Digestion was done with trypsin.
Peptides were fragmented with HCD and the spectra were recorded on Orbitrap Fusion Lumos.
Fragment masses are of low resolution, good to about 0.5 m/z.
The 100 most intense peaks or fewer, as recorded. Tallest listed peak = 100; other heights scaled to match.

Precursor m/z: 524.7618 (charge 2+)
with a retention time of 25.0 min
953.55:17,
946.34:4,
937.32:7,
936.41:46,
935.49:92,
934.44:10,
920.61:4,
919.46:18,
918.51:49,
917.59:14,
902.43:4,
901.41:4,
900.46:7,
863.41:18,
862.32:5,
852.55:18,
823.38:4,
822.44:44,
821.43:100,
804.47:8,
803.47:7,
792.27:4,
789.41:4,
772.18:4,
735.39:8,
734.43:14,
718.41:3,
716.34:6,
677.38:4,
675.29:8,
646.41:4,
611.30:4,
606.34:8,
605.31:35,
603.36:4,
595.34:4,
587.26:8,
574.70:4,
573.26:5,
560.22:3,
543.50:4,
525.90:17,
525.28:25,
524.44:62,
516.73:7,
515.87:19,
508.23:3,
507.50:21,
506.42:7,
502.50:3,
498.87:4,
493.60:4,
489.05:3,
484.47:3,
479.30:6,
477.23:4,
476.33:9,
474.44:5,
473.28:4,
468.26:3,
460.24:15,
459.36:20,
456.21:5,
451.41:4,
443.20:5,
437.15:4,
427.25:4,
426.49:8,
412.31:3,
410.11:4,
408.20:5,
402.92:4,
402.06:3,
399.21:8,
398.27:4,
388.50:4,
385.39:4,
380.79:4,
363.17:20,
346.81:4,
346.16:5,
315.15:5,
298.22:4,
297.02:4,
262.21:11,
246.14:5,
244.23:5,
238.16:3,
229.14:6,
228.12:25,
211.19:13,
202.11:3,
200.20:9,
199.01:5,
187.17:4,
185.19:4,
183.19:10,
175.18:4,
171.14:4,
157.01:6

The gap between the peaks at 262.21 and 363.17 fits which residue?
The distance between the peaks is 100.96, which fits the residue mass of threonine (T), 101.05.

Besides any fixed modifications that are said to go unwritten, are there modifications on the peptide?
None.

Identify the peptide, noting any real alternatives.
INSEELTDK [almost certain, 99%]

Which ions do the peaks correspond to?
* 262.21 = y2
* 363.17 = y3
* 476.33 = y4
* 605.31 = y5
* 734.43 = y6
* 821.43 = y7
* 935.49 = y8
* 228.12 = b2
* 315.15 = b3
* 573.26 = b5
* 902.43 = b8
* 346.16 = y3-17
* 587.26 = y5-18
* 716.34 = y6-18
* 803.47 = y7-18
* 211.19 = b2-17
* 298.22 = b3-17
* 200.20 = a2
* 459.36 = y8-18^2 or y4-17
* 515.87 = prec-18^2
* 477.23 = y4 13C
* 606.34 = y5 13C
* 735.39 = y6 13C
* 822.44 = y7 13C
* 936.41 = y8 13C

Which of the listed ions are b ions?
b2, b3, b5 and b8.

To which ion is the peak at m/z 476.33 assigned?
m/z: 476.33 | Ion: y4 | Description: the last 4 residues (LTDK), charge 1+

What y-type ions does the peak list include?
y2, y3, y4, y5, y6, y7 and y8.

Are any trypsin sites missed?
It has none.